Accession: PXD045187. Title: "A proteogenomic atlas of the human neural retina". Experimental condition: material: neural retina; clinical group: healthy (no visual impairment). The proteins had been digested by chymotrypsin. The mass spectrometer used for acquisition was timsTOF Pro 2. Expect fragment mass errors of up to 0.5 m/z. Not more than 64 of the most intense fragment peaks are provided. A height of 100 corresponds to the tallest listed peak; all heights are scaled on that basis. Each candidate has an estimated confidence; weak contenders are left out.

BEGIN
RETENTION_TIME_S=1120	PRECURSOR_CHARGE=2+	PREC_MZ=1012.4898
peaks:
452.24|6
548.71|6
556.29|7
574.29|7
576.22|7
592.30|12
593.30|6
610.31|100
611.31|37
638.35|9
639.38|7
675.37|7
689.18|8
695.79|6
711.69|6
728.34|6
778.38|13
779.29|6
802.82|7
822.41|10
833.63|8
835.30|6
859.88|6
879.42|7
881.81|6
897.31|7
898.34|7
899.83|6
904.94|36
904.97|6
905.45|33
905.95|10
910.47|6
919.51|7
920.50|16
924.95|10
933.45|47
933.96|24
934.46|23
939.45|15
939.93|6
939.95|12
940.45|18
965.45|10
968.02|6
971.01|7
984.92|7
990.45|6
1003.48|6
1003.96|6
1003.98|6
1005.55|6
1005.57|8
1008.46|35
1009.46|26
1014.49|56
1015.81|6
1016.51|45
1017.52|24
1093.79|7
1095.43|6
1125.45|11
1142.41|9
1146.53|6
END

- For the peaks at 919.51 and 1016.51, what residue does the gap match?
  The separation is 97.00, consistent with proline (P) at residue mass 97.05.

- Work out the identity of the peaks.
  y6 (638.35), y8 (822.41), y9 (919.51), y10 (1016.51), y18 2+ (904.94), y19 2+ (933.45), b7 (610.31), b9 (778.38), b10 (879.42), b11 (1008.46), b20 2+ (939.45), b7-H2O (592.30), b11-H2O (990.45), prec-H2O 2+ (1003.48), b7 13C (611.31), b9 13C (779.29), b11 13C (1009.46), y10 13C (1017.52)

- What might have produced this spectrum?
  SAGPPAEPATEPPPSPGHSLQ, 99%

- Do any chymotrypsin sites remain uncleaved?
  Missed sites: 1, after L20.

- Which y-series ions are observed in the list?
  y6, y8, y9, y10, y18 and y19.